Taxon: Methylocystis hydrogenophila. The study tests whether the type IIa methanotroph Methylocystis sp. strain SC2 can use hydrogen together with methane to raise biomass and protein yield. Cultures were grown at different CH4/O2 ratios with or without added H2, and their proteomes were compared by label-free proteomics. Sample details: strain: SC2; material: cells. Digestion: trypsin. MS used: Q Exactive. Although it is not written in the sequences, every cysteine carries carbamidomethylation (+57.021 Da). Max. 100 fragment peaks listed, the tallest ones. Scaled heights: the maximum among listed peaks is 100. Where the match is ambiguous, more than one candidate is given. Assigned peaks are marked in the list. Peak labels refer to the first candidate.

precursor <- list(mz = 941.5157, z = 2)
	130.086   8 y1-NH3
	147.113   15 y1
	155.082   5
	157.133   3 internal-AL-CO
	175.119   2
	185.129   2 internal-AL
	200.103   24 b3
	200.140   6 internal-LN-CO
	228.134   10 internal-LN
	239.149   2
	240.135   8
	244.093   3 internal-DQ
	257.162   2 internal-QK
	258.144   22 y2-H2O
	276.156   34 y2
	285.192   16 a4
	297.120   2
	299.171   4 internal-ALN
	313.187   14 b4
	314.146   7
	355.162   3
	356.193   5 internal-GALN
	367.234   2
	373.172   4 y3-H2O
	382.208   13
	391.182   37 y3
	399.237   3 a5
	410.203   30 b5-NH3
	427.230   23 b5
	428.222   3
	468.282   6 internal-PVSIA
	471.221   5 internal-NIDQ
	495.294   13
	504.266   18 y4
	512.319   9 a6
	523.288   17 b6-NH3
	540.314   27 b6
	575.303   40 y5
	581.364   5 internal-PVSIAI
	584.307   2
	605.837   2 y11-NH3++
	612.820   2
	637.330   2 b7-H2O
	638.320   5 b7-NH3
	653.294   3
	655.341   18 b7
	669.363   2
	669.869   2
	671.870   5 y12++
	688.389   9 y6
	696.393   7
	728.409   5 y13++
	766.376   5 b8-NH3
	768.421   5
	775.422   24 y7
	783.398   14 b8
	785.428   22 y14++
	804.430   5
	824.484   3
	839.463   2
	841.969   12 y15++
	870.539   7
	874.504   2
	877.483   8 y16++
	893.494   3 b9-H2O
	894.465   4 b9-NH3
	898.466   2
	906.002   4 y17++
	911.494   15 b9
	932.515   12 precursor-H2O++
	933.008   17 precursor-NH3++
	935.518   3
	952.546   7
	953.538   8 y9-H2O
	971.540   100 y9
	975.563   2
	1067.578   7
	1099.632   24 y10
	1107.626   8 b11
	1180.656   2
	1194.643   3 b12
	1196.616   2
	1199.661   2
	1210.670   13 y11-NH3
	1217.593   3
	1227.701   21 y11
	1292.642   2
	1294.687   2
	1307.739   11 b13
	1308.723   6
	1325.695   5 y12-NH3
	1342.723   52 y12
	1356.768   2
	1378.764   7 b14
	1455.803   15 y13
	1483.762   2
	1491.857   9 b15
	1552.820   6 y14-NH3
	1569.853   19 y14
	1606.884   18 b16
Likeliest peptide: AGALNIDQKPVSIAIDEK (99%)
Modifications: none
Mass error: -2.1 ppm
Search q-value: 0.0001
Stretches of unproven order: P10-V11